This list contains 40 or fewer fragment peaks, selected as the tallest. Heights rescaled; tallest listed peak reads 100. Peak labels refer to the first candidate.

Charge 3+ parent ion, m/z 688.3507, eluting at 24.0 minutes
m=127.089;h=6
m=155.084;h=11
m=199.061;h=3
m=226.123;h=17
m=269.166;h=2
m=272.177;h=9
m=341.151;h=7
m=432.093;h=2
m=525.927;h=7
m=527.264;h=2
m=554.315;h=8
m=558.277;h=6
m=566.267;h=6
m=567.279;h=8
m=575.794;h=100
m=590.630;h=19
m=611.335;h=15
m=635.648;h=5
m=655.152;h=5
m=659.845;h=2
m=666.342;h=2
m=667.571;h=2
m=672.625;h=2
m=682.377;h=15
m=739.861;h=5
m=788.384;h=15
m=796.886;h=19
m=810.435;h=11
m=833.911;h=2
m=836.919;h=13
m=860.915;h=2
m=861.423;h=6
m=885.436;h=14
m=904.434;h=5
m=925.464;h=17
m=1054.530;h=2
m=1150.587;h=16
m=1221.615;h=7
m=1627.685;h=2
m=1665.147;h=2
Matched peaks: [(272.177, "y2+ +PR"), (554.315, "y6+"), (611.335, "y7+ +G"), (682.377, "y8+ +A"), (810.435, "y9+ +Q"), (925.464, "y10+ +D"), (527.264, "y11++ +Q"), (1150.587, "y12+ +P"), (575.794, "y12++"), (1221.615, "y13+ +A"), (659.845, "y14++ +P"), (567.279, "y12-NH3++"), (127.089, "GP-CO internal"), (155.084, "GP internal"), (226.123, "PQ internal"), (341.151, "PQD internal")]
ID: [Acetyl]-WFRRGPAPQDQAGPGGAPR
Estimated confidence: 99%
Precursor mass error: +2.8 ppm
Bonds covered: 10 of 18
From protein: Putative lipid scramblase CLPTM1 (CLPTM1, O96005)

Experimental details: In terms of species, the sample is from Homo sapiens. Method used for fragmentation: HCD.